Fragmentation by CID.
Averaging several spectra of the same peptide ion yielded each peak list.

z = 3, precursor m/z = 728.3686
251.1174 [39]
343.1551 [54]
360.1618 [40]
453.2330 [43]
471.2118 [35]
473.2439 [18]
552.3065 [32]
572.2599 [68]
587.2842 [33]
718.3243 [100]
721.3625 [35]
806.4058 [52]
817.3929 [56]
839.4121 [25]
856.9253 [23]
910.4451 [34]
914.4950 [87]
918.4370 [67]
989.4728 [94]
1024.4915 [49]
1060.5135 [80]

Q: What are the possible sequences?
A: NDIQTPGLANVAATVMNLHGF (99%)

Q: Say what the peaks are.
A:
360.1618: y3
473.2439: y4
587.2842: y5
718.3243: y6
817.3929: y7
918.4370: y8
989.4728: y9
1060.5135: y10
806.4058: y16^2
856.9253: y17^2
343.1551: b3
471.2118: b4
572.2599: b5
839.4121: b8
910.4451: b9
1024.4915: b10
453.2330: int PGLAN
552.3065: int PGLANV

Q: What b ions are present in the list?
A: b3, b4, b5, b8, b9 and b10.

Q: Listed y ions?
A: y3, y4, y5, y6, y7, y8, y9, y10, y16 and y17.